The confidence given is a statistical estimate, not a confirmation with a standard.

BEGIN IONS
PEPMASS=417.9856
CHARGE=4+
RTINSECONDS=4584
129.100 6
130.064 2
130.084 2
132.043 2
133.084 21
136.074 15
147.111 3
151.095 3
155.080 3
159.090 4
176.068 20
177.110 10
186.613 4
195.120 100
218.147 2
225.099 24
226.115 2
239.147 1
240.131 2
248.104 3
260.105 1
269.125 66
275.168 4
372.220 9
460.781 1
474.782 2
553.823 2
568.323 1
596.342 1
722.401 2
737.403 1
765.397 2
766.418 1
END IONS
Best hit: KQIPDRPLWYPGAK (90%)
Calculated mass: 1667.9148 Da
Precursor error: -0.9 ppm
Neutral mass: 1667.913 Da
Peaks accounted for: 129.100 -> y(1)-H2O, 130.084 -> y(1)-NH3, 136.074 -> imm(Y), 147.111 -> y(1), 159.090 -> imm(W), 177.110 -> b(3)-NH3²⁺, 186.613 -> y(4)²⁺, 218.147 -> y(2), 239.147 -> b(2)-H2O, 240.131 -> b(2)-NH3, 275.168 -> y(3), 372.220 -> y(4), 474.782 -> b(8)²⁺

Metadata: Sample details: organism: Nicotiana benthamiana. Protease used: trypsin. Spectra were acquired by HCD fragmentation; the instrument was Orbitrap Exploris 480.